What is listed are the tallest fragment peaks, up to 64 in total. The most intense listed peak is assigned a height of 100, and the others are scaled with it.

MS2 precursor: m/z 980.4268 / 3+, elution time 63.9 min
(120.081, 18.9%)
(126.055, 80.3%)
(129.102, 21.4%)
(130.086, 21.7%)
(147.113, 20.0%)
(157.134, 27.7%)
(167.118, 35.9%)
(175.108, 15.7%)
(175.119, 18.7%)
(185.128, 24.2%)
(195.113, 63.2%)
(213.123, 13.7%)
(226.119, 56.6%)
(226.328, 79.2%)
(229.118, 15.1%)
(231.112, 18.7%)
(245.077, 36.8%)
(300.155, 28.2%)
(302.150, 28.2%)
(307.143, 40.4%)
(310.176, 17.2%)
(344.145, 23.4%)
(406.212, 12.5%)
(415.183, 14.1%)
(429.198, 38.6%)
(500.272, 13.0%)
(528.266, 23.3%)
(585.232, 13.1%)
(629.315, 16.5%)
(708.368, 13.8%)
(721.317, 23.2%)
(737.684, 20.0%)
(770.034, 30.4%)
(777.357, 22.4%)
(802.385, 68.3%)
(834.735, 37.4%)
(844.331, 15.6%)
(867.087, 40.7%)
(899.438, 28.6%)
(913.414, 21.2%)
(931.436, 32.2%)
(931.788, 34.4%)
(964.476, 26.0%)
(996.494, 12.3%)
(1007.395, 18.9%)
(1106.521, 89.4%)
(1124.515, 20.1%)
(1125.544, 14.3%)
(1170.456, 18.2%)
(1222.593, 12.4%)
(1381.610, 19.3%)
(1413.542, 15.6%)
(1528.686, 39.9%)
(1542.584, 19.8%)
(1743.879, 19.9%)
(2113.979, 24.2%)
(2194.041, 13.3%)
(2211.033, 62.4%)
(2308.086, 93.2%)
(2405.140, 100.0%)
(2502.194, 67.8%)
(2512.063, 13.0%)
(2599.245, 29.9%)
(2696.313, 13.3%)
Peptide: TTPQYM(ox)EGMEQVFEQC(cam)QQFEEKR
Estimated confidence: 0.50
Other contenders: TTPQYMEGM(ox)EQVFEQC(cam)QQFEEKR, 0.40
Too few site-determining ions to place the modification firmly.
From protein: Protein kinase C and casein kinase substrate in neurons protein 1 (Pacsin1, Q9Z0W5)
Protein's organism: Rattus norvegicus
Measured neutral mass: 2938.259 Da
Marked peaks, taking the likeliest candidate:
| m/z | ion |
|---|---|
| 120.081 | imm(F) |
| 175.108 | a_2+ |
| 175.119 | y_1+ |
| 300.155 | b_3+ |
| 708.368 | y_5+ |
| 964.476 | y_7+ |
| 1124.515 | y_8+ |
| 1381.610 | y_10+ |
| 1528.686 | y_11+ |
| 2512.063 | y_19+ |
Looks chimeric with: ALDEVTSSQPPPPPPPPPPAQEAQESAPRLDGEEVC(cam)K (4+), giving y_1+ 147.113, b_2+ 185.128, y_2+ 307.143, y_3+ 406.212, b_4+ 429.198, b_5+ 528.266, b_6+ 629.315, y_6+ 721.317, b_9+ 931.436, b_11+ 1125.544, b_12+ 1222.593, y_19+ 2113.979, y_20+ 2211.033, y_21+ 2308.086, y_22+ 2405.140, y_23+ 2502.194, y_24+ 2599.245, y_25+ 2696.313

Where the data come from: Organism of origin: Rattus norvegicus. Visual cortex homogenized in 8 M urea, reduced, alkylated, trypsin digested, C18 cleanup; nanoLC on PepMap Neo C18 with Orbitrap Exploris 480, positive mode, DDA (90 min gradient) and DIA (60 min, variable 8 m/z windows). The digesting enzyme was trypsin. MS instrument: Orbitrap Exploris 480.